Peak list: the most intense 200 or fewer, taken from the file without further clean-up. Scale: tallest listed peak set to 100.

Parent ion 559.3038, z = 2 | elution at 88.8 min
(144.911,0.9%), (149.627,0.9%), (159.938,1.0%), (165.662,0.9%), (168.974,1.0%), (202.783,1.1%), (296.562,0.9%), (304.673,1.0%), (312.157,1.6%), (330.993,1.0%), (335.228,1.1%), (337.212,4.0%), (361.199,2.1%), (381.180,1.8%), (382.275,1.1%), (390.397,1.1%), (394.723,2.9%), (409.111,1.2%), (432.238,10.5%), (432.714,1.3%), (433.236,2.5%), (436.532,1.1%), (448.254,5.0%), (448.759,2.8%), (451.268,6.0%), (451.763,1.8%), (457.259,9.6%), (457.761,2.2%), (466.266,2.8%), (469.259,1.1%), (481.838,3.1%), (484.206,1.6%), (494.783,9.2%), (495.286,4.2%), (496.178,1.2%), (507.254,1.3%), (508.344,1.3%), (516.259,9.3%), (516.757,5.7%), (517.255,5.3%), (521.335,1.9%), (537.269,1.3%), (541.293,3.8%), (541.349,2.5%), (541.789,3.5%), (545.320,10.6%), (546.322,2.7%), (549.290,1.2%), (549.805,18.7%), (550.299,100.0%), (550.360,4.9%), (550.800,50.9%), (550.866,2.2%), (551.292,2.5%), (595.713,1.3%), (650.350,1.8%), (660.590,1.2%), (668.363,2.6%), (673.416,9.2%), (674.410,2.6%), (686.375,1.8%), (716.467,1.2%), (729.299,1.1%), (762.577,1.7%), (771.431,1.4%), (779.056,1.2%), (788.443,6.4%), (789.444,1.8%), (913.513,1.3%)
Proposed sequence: ESIDKIARW
Reliability: 99%
Mods: none
Elemental formula: C50H80N14O15
Calculated monoisotopic mass: 1116.5928 Da
Organism: Homo sapiens
Measured neutral mass: 1116.593 Da
Annotated peaks:
  361.199 y2
  432.238 y3
  545.320 y4
  673.416 y5
  337.212 y5(2+)
  788.443 y6
  394.723 y6(2+)
  451.268 y7(2+)
  494.783 y8(2+)
  686.375 b6
  913.513 b8
  457.259 b8(2+)
  312.157 b3-H2O
  668.363 b6-H2O
  448.254 b8-H2O(2+)
  550.299 prec-H2O(2+)
  448.759 b8-H2O(2+) isotope
  457.761 b8(2+) isotope
  495.286 y8(2+) isotope
  546.322 y4 isotope
  550.800 prec-H2O(2+) isotope
  789.444 y6 isotope

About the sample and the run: Organism of origin: Homo sapiens. Recorded for this sample: material: peripheral blood mononuclear cells; clinical group: acute myeloid leukemia; extract: HLA-bound peptides (immunoprecipitation). The peptides under study were measured in the absence of a protease digestion step. Fragmentation | CID.